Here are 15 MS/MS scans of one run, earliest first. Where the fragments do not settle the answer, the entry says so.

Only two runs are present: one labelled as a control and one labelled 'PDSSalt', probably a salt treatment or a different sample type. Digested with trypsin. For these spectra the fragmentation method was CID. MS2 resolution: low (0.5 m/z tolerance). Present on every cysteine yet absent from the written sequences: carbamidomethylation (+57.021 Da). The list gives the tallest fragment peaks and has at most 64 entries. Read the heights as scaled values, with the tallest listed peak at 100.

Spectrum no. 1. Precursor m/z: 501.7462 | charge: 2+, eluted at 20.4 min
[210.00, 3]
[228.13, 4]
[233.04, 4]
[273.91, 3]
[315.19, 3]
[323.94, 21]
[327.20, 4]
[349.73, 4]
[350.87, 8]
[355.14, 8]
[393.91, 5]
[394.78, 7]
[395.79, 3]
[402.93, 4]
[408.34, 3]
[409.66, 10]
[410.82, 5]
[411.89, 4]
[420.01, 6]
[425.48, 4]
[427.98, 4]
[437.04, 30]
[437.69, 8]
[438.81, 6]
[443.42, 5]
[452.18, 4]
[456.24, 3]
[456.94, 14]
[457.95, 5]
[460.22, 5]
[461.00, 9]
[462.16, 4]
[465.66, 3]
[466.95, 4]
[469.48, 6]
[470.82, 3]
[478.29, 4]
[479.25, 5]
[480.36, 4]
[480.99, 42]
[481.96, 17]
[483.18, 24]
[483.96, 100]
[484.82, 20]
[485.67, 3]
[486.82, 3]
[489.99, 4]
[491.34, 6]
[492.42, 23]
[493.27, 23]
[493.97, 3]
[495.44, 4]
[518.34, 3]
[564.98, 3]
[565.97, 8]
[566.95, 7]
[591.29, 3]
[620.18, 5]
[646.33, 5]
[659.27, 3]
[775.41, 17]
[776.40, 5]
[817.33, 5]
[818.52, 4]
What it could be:
#1 GQEVAEDVR 0.40
#2 AGVVEGGEER 0.20
Interpreted peaks for the leading candidate: 315.19 -> b3 | 409.66 -> y7^2 | 518.34 -> y4 | 817.33 -> y7

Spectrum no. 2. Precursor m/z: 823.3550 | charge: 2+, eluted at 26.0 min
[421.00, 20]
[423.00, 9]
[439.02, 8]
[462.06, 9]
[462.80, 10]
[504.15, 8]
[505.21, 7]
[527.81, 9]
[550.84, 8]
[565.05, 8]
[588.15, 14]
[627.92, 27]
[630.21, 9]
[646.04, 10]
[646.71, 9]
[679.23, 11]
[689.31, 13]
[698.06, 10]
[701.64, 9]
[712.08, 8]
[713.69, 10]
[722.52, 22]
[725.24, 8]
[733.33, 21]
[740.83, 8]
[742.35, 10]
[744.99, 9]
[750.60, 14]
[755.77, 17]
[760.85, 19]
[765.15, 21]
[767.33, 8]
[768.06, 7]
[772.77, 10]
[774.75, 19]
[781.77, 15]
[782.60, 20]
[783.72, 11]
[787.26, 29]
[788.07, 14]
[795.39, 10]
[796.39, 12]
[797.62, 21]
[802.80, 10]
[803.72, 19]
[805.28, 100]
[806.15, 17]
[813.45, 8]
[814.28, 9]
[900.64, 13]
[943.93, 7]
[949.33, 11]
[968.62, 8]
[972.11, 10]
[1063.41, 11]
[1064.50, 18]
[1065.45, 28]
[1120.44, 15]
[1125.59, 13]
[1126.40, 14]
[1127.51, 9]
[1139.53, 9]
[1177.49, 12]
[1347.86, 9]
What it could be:
#1 EPELGGGGSEGGDGAGSGR 0.90
Modified residues: none
Elemental formula: C63H100N22O30
Mass error: -1.3 ppm
Interpreted peaks: 504.15 -> y6 | 646.04 -> y16^2 | 679.23 -> b8-H2O | 733.33 -> y9 | 814.28 -> p-H2O^2 | 949.33 -> y11 | 1063.41 -> y13 | 1120.44 -> y14 | 1177.49 -> y15

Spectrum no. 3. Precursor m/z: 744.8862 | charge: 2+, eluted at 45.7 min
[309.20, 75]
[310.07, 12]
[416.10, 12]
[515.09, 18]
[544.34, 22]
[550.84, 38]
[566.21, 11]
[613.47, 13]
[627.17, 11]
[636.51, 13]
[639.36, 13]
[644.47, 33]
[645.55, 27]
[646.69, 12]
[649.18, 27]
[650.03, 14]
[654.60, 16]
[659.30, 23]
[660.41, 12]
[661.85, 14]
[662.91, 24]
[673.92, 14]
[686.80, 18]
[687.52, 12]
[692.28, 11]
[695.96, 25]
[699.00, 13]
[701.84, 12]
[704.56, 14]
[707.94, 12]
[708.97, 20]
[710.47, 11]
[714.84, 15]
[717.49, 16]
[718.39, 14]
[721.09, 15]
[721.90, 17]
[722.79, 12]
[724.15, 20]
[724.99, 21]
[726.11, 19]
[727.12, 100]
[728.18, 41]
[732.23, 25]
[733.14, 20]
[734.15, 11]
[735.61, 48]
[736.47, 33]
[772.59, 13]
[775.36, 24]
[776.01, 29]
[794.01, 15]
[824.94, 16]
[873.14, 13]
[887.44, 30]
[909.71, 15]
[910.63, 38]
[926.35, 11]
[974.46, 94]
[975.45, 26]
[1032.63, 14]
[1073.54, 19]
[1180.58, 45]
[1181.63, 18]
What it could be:
#1 ISSQVSDLDQQLR 0.99
Modified residues: none
Elemental formula: C61H105N19O24
Mass error: -0.1 ppm
Interpreted peaks: 416.10 -> b4 or y3 | 515.09 -> b5 | 544.34 -> y4 | 659.30 -> y5 | 660.41 -> y5 M+1 | 717.49 -> b7 | 735.61 -> p-H2O^2 | 772.59 -> y6 | 887.44 -> y7 | 974.46 -> y8 | 975.45 -> y8 M+1 | 1073.54 -> y9 or b10

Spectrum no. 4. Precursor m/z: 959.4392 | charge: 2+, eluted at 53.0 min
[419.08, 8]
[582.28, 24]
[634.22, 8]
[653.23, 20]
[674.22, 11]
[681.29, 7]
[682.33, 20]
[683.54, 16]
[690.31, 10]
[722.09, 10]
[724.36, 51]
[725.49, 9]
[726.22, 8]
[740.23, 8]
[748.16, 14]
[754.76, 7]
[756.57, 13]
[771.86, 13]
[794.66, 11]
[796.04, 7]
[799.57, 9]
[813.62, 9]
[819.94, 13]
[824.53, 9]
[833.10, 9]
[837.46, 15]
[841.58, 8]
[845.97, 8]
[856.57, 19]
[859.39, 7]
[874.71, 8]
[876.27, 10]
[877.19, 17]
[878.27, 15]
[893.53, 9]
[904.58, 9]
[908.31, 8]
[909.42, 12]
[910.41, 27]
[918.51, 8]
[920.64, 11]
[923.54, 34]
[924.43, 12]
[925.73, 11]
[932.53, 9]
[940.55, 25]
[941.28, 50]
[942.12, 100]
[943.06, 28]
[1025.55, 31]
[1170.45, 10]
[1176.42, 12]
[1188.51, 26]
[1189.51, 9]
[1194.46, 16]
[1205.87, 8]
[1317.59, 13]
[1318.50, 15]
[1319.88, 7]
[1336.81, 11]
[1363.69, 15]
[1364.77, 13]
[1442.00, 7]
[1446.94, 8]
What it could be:
#1 LNDEEEYSTIAAYGQSK 0.99
Modified residues: none
Elemental formula: C82H124N20O33
Mass error: -0.1 ppm
Interpreted peaks: 582.28 -> y5 | 653.23 -> y6 | 724.36 -> y7 | 725.49 -> y7 M+1 | 837.46 -> y8 | 845.97 -> y15^2 | 876.27 -> b7-NH3 | 1025.55 -> y10 | 1176.42 -> b10-H2O | 1188.51 -> y11 | 1189.51 -> y11 M+1 | 1194.46 -> b10 | 1317.59 -> y12 | 1318.50 -> b12-H2O

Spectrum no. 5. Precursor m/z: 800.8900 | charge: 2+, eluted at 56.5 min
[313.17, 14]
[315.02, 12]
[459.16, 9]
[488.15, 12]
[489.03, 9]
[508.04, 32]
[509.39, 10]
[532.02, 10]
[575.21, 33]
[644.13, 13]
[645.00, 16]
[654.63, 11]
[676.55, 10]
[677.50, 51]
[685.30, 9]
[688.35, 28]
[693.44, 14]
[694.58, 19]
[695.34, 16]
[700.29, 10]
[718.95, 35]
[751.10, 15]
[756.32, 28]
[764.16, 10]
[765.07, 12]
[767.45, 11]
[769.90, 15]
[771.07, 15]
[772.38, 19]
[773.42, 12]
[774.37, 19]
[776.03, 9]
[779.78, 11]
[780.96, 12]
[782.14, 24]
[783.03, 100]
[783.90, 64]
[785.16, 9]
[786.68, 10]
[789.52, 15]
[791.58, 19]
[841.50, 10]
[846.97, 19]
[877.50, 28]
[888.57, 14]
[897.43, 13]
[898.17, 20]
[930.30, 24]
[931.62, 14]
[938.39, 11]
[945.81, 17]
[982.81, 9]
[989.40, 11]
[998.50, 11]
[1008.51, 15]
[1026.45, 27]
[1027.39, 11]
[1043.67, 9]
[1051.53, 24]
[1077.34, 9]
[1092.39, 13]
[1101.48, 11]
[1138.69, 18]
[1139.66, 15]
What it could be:
#1 EVAYSYSILSDPEK 0.90
Modified residues: none
Elemental formula: C72H109N15O26
Mass error: -0.9 ppm
Interpreted peaks: 488.15 -> y4 | 575.21 -> y5 | 685.30 -> a6 | 688.35 -> y6 | 888.57 -> y8 | 1008.51 -> b9-H2O | 1026.45 -> b9 | 1027.39 -> b9 M+1 | 1051.53 -> y9 | 1138.69 -> y10 | 1139.66 -> y10 M+1

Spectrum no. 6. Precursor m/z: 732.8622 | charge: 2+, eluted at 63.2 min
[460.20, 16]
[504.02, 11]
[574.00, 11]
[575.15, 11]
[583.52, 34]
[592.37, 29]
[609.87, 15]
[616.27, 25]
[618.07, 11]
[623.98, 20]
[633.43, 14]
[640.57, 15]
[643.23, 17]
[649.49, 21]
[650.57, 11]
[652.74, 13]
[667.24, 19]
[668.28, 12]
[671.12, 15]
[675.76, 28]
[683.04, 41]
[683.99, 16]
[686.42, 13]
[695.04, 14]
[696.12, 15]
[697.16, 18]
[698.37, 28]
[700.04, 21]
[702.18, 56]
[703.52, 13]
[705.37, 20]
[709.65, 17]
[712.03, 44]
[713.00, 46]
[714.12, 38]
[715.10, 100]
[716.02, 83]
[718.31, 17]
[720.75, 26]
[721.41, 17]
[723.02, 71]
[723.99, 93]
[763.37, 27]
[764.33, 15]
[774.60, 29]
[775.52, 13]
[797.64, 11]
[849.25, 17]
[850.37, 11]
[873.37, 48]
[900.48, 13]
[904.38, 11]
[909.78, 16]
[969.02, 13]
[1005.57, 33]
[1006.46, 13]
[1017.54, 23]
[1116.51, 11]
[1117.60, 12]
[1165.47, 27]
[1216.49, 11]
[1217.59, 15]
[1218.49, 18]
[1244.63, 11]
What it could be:
#1 YVLSEPTNLVQDS 0.90
Modified residues: none
Elemental formula: C64H101N15O24
Mass error: -3.1 ppm
Interpreted peaks: 592.37 -> b5 | 723.99 -> p-H2O^2 | 873.37 -> y8 | 904.38 -> b8 | 1017.54 -> b9 | 1116.51 -> b10 | 1244.63 -> b11

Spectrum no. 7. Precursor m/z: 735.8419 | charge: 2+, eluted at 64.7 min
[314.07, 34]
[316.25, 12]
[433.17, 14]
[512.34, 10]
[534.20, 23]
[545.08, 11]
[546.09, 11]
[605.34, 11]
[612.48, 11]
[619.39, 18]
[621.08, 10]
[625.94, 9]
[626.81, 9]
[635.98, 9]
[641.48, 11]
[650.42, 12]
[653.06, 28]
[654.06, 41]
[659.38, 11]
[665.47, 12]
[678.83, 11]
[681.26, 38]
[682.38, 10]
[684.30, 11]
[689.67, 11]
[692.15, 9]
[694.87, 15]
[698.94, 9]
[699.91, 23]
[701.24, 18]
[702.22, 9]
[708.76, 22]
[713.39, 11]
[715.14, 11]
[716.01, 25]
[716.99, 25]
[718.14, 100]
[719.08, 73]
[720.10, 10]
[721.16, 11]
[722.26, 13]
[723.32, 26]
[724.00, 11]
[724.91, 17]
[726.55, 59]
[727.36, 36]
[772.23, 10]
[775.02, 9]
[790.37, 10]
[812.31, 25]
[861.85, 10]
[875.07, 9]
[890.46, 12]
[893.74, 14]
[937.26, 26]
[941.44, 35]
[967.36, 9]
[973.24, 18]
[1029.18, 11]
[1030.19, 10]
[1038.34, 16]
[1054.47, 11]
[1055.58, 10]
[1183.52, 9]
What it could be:
#1 SLSELEMFTEER 0.99
Modified residues: none
Elemental formula: C62H99N15O24S
Mass error: -1.1 ppm
Interpreted peaks: 433.17 -> y3 | 534.20 -> y4 | 635.98 -> y10^2 | 659.38 -> b6 | 681.26 -> y5 | 682.38 -> y5 M+1 | 726.55 -> p-H2O^2 | 772.23 -> b7-H2O | 790.37 -> b7 | 812.31 -> y6 | 941.44 -> y7 | 1038.34 -> b9 | 1054.47 -> y8 | 1183.52 -> y9

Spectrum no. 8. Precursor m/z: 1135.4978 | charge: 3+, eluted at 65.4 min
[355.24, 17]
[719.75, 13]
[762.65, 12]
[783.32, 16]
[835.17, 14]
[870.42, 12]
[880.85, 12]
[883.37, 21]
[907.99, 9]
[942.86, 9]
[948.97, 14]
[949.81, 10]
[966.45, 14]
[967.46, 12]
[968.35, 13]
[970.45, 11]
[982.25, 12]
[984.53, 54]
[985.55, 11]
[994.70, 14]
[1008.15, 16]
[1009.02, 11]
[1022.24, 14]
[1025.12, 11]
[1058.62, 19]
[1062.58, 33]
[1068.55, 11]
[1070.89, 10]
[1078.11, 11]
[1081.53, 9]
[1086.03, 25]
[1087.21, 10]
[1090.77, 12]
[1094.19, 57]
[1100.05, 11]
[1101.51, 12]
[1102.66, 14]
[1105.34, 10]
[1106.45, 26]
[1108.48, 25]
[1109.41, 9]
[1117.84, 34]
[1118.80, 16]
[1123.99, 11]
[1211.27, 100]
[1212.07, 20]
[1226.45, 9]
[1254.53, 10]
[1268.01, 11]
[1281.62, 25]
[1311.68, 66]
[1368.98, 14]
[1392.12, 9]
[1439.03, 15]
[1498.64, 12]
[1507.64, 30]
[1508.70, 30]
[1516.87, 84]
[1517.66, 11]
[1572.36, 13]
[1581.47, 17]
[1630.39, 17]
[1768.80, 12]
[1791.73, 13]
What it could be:
#1 APDLSSVISNPEASTAVQEDDEDCDETGVEPK 0.90
Modified residues: only the fixed ones
Elemental formula: C138H218N36O62S
Mass error: -0.5 ppm
Interpreted peaks: 355.24 -> y3-H2O | 783.32 -> b8 | 870.42 -> b9 | 883.37 -> y15^2 | 948.97 -> b19^2 | 966.45 -> b10-H2O | 968.35 -> y17^2 | 984.53 -> b10 | 985.55 -> b10 M+1 | 1062.58 -> y19^2 | 1081.53 -> b11 | 1211.27 -> y22^2 | 1268.01 -> y23^2 | 1281.62 -> b13 | 1311.68 -> y24^2 | 1439.03 -> b27^2 | 1507.64 -> b29-H2O^2 | 1516.87 -> b29^2 | 1572.36 -> b30-H2O^2 | 1581.47 -> b30^2

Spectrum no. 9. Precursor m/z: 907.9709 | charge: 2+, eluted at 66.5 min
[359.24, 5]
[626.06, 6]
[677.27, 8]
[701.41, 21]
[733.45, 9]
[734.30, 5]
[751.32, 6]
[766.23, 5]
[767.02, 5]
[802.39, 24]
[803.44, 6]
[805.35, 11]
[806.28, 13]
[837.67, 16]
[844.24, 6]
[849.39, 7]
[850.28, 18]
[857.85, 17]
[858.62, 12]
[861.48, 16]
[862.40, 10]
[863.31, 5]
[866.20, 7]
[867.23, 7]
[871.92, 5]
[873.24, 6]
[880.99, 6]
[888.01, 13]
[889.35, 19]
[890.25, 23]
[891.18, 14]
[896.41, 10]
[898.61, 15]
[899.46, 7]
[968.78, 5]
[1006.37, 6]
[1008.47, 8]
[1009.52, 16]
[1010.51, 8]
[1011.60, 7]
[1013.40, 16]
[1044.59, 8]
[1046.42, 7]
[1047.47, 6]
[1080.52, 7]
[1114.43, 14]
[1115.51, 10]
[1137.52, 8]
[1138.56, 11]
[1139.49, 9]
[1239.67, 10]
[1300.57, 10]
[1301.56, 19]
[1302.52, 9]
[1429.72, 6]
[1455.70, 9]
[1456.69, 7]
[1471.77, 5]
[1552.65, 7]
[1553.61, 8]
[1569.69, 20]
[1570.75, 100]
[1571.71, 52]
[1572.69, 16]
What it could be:
#1 DQDVELAELTPTTAALK 0.90
Modified residues: none
Elemental formula: C78H131N19O30
Mass error: -2.0 ppm
Interpreted peaks: 359.24 -> b3 | 701.41 -> y7 | 802.39 -> y8 | 803.44 -> y8 M+1 | 1013.40 -> b9 | 1044.59 -> y10 | 1114.43 -> b10

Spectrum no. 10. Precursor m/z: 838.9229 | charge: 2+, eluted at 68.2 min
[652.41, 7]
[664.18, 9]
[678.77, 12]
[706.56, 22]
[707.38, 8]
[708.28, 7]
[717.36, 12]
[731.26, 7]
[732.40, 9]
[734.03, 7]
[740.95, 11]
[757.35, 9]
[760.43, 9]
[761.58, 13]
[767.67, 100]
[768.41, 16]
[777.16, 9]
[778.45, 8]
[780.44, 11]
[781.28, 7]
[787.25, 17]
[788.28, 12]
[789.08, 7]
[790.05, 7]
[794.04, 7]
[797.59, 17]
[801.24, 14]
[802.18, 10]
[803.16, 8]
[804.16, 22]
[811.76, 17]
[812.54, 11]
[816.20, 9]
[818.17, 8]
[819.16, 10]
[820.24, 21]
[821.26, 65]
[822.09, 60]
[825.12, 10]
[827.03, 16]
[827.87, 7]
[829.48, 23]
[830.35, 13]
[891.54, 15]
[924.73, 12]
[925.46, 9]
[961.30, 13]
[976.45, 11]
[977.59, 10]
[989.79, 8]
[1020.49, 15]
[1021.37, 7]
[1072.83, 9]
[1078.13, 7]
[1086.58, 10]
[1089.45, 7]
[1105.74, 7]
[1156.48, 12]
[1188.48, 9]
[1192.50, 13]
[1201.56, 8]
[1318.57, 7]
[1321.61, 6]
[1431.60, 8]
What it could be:
#1 GWQLSEFQQDVIAR 0.90
Modified residues: none
Elemental formula: C75H113N21O23
Mass error: -0.3 ppm
Interpreted peaks: 717.36 -> y12^2 | 829.48 -> y7 | 976.45 -> b8 or y8 | 1086.58 -> b9-H2O | 1105.74 -> y9 | 1192.50 -> y10 | 1201.56 -> b10-H2O | 1318.57 -> b11 | 1431.60 -> b12

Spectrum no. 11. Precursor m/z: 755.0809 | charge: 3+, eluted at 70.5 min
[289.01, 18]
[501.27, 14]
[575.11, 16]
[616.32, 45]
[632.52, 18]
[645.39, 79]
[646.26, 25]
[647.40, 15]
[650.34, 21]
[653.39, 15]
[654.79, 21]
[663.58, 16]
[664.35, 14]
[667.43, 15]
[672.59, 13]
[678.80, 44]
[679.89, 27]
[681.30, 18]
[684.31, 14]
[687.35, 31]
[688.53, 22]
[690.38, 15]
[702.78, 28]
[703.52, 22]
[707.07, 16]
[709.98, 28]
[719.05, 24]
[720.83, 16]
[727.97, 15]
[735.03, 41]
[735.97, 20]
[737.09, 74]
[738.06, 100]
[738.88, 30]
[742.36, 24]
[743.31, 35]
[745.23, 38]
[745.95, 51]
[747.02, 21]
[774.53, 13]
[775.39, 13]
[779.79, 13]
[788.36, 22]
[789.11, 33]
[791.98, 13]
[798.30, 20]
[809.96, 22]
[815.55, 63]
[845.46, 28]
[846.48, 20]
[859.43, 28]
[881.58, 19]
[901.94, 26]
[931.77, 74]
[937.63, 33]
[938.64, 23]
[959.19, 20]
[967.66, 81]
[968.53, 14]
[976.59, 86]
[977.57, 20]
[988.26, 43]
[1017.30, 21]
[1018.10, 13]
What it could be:
#1 VLVPVAAGTEPVEAAATADVLNR 0.99
Modified residues: none
Elemental formula: C99H167N27O33
Mass error: -0.5 ppm
Interpreted peaks: 289.01 -> y2 | 501.27 -> y4 | 616.32 -> y5 | 650.34 -> b7 | 667.43 -> b14^2 | 687.35 -> y6 | 702.78 -> b15^2 | 788.36 -> y7 | 789.11 -> b17^2 | 815.55 -> b18-H2O^2 | 859.43 -> y8 | 931.77 -> b20^2 | 937.63 -> b10 | 938.64 -> b10 M+1 | 976.59 -> y20^2 | 988.26 -> b21^2

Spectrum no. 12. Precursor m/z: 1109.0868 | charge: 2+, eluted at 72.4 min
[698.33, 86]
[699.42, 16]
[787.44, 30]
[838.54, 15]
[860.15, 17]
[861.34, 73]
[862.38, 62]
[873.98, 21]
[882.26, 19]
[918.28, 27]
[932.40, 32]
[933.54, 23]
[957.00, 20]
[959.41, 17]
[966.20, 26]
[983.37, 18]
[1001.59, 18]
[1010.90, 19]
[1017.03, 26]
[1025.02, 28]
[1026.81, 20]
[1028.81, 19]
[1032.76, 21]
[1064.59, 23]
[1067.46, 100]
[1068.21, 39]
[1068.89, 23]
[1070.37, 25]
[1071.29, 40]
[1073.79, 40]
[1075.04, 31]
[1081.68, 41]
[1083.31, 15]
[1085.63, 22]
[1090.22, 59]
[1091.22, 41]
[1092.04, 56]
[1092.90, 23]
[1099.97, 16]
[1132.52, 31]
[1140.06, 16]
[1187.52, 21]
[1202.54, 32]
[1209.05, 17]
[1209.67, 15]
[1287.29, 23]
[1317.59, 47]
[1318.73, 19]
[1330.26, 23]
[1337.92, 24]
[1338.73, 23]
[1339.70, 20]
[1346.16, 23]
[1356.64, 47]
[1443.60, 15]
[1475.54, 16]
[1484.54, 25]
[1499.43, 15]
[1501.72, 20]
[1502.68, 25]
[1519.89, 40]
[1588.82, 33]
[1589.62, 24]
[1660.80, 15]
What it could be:
#1 LGCGAVAGTIGQTVAYPLDVVR 0.90
Modified residues: only the fixed ones
Elemental formula: C97H161N27O30S
Mass error: -1.5 ppm
Interpreted peaks: 698.33 -> y6 | 699.42 -> y6 M+1 | 787.44 -> b9 | 861.34 -> y7 | 932.40 -> y8 | 933.54 -> y8 M+1 | 1067.46 -> b12-H2O | 1099.97 -> p-H2O^2 | 1132.52 -> y10 | 1317.59 -> y12 | 1318.73 -> y12 M+1 | 1356.64 -> b15 | 1501.72 -> b16-H2O | 1502.68 -> b16-NH3 | 1588.82 -> y15 | 1589.62 -> y15 M+1

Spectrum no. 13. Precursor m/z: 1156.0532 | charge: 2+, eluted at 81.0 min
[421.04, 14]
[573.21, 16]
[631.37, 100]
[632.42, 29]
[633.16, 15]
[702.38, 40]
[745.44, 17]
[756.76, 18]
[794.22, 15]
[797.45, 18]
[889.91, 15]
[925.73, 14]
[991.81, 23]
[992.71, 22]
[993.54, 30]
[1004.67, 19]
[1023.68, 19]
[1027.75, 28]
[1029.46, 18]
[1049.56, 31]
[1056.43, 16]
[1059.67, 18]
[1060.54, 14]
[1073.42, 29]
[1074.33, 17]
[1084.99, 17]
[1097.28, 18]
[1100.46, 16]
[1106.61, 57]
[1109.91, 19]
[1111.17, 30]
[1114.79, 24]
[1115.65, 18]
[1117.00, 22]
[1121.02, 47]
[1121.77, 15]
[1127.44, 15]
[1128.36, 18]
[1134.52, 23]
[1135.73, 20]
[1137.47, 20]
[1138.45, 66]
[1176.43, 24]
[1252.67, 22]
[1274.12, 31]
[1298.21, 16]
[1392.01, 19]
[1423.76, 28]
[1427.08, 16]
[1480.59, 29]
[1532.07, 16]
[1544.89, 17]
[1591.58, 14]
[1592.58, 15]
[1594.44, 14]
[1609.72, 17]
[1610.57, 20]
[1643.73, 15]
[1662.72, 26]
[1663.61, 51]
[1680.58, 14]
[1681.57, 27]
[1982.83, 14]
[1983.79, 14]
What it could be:
#1 NTLPLEYSEECSWAPIFVR 0.99
Modified residues: only the fixed ones
Elemental formula: C105H155N25O32S
Mass error: -3.1 ppm
Interpreted peaks: 421.04 -> y3 | 631.37 -> y5 | 632.42 -> y5 M+1 | 702.38 -> y6 | 1029.46 -> b9-H2O | 1176.43 -> b10 | 1423.76 -> b12 | 1480.59 -> y12 | 1591.58 -> b13-H2O | 1609.72 -> b13 | 1610.57 -> b13 M+1 | 1643.73 -> y13 | 1662.72 -> b14-H2O | 1663.61 -> b14-NH3 | 1680.58 -> b14 | 1982.83 -> y16 | 1983.79 -> y16 M+1

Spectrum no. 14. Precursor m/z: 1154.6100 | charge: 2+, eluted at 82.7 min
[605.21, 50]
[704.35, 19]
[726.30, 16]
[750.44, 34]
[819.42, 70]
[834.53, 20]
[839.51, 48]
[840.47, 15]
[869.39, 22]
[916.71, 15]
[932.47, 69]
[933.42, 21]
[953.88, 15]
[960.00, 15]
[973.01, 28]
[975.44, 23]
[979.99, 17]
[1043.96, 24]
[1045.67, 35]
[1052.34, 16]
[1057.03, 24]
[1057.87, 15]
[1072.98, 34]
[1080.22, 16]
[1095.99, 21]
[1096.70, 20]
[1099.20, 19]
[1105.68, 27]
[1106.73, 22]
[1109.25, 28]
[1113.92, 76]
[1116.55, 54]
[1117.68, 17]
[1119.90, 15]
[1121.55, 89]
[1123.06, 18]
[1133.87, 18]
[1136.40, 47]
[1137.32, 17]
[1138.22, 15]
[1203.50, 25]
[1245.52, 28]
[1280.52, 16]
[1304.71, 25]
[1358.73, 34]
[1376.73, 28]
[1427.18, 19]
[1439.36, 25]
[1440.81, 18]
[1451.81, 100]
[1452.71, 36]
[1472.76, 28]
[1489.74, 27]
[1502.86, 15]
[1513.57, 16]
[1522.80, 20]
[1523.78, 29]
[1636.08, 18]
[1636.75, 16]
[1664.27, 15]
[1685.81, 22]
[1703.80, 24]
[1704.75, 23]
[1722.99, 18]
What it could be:
#1 SALIGGSSLAFTSAILDVGGNTTR 0.99
Modified residues: none
Elemental formula: C99H166N28O35
Mass error: -0.7 ppm
Interpreted peaks: 605.21 -> y6 | 704.35 -> y7 | 726.30 -> y14^2 | 819.42 -> y8 | 839.51 -> b10-H2O | 840.47 -> b10-H2O M+1 | 932.47 -> y9 | 933.42 -> y9 M+1 | 1045.67 -> y10 | 1105.68 -> b12 | 1106.73 -> b12 M+1 | 1116.55 -> y11 | 1117.68 -> y11 M+1 | 1203.50 -> y12 | 1245.52 -> b14-H2O | 1304.71 -> y13 | 1358.73 -> b15-H2O | 1376.73 -> b15 | 1451.81 -> y14 | 1452.71 -> y14 M+1 | 1489.74 -> b16 | 1522.80 -> y15 | 1636.08 -> y16 | 1685.81 -> b18-H2O | 1703.80 -> b18 | 1704.75 -> b18 M+1 | 1722.99 -> y17

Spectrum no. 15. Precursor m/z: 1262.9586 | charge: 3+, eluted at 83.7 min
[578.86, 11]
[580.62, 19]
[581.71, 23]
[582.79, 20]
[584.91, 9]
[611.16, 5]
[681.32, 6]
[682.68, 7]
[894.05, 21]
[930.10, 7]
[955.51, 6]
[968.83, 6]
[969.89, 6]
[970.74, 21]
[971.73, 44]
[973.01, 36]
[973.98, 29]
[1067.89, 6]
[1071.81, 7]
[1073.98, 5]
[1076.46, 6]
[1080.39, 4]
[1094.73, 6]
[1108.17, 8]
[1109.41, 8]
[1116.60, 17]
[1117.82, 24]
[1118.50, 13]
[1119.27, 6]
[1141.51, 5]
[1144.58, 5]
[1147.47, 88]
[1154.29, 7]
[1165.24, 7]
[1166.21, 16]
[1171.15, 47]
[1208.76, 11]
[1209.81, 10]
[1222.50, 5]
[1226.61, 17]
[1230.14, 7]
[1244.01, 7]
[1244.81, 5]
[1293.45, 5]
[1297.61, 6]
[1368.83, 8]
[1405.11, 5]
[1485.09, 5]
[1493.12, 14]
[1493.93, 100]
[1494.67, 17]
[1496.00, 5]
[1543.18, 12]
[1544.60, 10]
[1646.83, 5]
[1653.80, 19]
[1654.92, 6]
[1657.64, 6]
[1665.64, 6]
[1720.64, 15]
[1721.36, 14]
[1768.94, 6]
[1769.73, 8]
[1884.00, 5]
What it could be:
#1 YIAPEQVPVQFGGLFKEDDPDFTTSDSVTELTIK 0.90
Modified residues: none
Elemental formula: C172H260N38O58
Mass error: -0.6 ppm
Interpreted peaks: 1144.58 -> y20^2 | 1147.47 -> y31^3 | 1171.15 -> y32^3 | 1208.76 -> y33^3 | 1297.61 -> b23^2 | 1368.83 -> b13-H2O | 1493.12 -> b27^2 | 1493.93 -> y27^2 | 1543.18 -> y28^2 | 1646.83 -> b15 | 1653.80 -> y15 | 1654.92 -> y15 M+1 | 1720.64 -> y31^2 | 1768.94 -> y16 | 1884.00 -> y17